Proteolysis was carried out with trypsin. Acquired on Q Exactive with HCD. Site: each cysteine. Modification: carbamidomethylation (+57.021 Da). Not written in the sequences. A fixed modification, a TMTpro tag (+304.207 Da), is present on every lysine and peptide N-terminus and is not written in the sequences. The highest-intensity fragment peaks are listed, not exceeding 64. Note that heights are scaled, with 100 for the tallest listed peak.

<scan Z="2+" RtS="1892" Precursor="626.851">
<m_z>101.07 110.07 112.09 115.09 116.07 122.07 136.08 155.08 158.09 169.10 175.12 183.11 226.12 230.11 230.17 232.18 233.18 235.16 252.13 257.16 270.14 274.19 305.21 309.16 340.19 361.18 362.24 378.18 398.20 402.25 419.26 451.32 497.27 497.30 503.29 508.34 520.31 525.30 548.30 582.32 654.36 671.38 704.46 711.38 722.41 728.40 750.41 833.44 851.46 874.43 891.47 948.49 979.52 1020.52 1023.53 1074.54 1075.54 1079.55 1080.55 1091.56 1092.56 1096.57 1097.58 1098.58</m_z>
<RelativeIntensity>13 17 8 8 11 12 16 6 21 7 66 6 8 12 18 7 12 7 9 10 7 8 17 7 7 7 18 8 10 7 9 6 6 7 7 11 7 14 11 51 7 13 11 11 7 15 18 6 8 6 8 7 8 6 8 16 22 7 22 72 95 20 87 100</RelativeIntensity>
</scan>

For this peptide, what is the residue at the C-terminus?
Arginine, symbol R.

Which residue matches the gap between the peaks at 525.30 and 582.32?
Peak-to-peak difference 57.02; matches glycine (G), residue mass 57.02.

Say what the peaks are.
y1 = 175.12, b3 = 582.32, y1-17 = 158.09, b5 = 750.41, b1 = 362.24, intact tag = 305.21, imm. Y = 136.08, y7 = 728.40, b2 = 525.30, imm. Q = 101.07, y6 = 671.38, y7-17 = 711.38, y2-17 = 257.16, PATQ internal = 398.20, PAT-18 internal = 252.13, imm. R-17 = 112.09, y2 = 274.19, b6 = 851.46, b7 = 979.52, GPA internal = 226.12, y8 = 891.47, y6-17 = 654.36, a2 = 497.30, a5 = 722.41, y3 = 402.25, PAT internal = 270.14, y4 = 503.29, b6-18 = 833.44, PATQV internal = 497.27

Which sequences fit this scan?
{"GYGPATQVR": "almost certain, 99%"}

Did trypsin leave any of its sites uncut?
There are none.

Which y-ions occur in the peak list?
y1, y2, y3, y4, y6, y7 and y8.

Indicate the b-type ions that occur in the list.
b1, b2, b3, b5, b6 and b7.

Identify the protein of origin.
Host cell factor 1 (HCFC1, P51610), residues 1990 to 1998 (other genes whose proteins hold it: 1).